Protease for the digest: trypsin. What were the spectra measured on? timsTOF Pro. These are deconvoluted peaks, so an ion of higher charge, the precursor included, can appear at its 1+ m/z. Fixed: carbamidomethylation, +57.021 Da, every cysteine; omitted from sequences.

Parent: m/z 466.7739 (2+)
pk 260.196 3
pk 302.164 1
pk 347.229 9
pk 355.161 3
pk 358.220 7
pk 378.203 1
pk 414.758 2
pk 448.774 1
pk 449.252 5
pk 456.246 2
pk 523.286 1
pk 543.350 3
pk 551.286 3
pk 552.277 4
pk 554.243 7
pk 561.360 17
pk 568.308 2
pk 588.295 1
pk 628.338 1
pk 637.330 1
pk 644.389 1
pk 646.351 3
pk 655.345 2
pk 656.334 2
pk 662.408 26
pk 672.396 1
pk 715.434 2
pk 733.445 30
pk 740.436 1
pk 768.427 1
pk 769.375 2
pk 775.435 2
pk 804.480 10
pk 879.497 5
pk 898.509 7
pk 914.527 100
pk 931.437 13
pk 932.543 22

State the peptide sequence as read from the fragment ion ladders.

Since the precursor at m/z 466.7739 has charge 2+, its neutral mass is 931.533 Da.

y series, reading in from the C-terminus, initial value water plus a proton (19.018):
y2 260.196: +241.178 = a gap that fits K + L/I (order open)
y3 347.229: +87.033 = S
y(n) 561.360: +214.131 = a gap that fits L/I + T (order open)
y(n) 662.408: +101.048 = T
y(n) 733.445: +71.037 = A
y(n) 804.480: +71.035 = A
Taking the last y ion from MH+ leaves 128.06 = Q

What the steps support is QAAT<gap 214.131>S<gap 241.178>; they leave the rest open.

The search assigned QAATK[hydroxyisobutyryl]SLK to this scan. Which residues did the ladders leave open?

214.131 Da is K[hydroxyisobutyryl], whose residues add up to 214.132.
241.178 Da is LK, whose residues add up to 241.179.
The whole peptide comes to 931.534 Da, against 931.533 measured.

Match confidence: 90%
Marked peaks: y2 = 260.196, y3 = 347.229, b4-NH3 = 355.161, y6-H2O²⁺ = 358.220, y4-H2O = 543.350, y4 = 561.360, b5-H2O = 568.308, b6-H2O = 655.345, y5 = 662.408, y6-H2O = 715.434, y6 = 733.445, b7-H2O = 768.427, y7 = 804.480, precursor = 932.543